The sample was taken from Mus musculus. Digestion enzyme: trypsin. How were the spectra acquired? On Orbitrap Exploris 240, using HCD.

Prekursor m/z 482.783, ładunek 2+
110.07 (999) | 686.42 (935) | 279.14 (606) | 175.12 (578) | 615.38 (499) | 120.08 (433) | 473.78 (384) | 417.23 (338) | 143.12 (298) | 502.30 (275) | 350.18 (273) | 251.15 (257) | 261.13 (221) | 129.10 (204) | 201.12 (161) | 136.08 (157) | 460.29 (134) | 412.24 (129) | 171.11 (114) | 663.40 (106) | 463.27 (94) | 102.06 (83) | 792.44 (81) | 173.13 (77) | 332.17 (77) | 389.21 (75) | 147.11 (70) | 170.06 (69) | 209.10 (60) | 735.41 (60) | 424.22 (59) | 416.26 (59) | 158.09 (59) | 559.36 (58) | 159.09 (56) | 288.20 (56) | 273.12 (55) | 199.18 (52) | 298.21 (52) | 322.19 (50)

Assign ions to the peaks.
175.12 is y1+ +R | 389.21 is y3+ +VD | 502.30 is y4+ +L | 615.38 is y5+ +L | 686.42 is y6+ +A | 412.24 is y7++ +H | 279.14 is b2+ +[+27.9949]-IH | 350.18 is b3+ +A | 463.27 is b4+ +L | 158.09 is y1-NH3+ | 273.12 is y2-NH3+ | 261.13 is b2-H2O+ | 332.17 is b3-H2O+ | 251.15 is a2+ | 322.19 is a3+ | 473.78 is precursor-H2O++ | 209.10 is internal-HA | 298.21 is internal-ALL | 110.07 is Imm-H

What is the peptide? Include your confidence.
[+27.9949]-IHALLVDR, 0.90

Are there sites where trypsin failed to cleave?
None were missed.

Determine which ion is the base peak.
The m/z 110.07 peak is Imm-H, meaning the immonium ion of histidine.

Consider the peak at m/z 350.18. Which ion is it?
The peak at m/z 350.18 comes from b3+, that is, the first 3 residues (IHA), charge 1+.

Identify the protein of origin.
Sarcalumenin (Srl, Q7TQ48), residues 341 to 348.